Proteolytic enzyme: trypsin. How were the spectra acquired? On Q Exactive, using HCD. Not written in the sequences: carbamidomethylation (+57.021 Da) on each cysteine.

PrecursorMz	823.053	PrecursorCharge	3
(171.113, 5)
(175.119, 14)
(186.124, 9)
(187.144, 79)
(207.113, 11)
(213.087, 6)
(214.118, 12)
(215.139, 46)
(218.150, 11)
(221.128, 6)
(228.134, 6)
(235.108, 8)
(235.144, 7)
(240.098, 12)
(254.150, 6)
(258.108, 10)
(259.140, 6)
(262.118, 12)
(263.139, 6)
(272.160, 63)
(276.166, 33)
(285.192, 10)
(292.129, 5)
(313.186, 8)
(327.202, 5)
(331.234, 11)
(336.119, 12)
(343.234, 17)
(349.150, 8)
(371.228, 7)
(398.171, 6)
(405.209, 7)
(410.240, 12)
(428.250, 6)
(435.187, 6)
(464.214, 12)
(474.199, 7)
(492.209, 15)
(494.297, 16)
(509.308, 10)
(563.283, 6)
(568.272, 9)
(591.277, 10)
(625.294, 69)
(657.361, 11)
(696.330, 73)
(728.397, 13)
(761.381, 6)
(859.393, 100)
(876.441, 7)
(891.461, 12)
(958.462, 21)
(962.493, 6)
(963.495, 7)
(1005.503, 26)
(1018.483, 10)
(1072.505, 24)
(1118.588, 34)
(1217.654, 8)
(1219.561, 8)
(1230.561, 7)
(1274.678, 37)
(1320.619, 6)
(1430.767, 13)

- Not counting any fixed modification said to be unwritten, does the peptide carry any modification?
  Yes, it is modified: deamidation on N3.

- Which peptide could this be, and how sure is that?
  GVN(deam)GYVGIEQETFNVYAGYETR
Assignment confidence: fairly confident

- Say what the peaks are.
  175.119  y1
276.166  y2
405.209  y3
568.272  y4
625.294  y5
696.330  y6
859.393  y7
958.462  y8
1072.505  y9
1320.619  y11
492.209  b5
591.277  b6
761.381  b8
1018.483  b10
259.140  y2-NH3
474.199  b5-H2O
1230.561  b12-H2O
464.214  a5
563.283  a6
292.129  internal YAG
336.119  internal N(deam)GY
435.187  internal VN(deam)GY

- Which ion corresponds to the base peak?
  The peak at m/z 859.393 belongs to y7, i.e. the last 7 residues (YAGYETR), charge 1+.

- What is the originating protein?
  Outer membrane protein (VSAL_I1132, B6EJ86), residues 194 to 215.

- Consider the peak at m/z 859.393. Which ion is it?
  The m/z 859.393 peak is y7, meaning the last 7 residues (YAGYETR), charge 1+.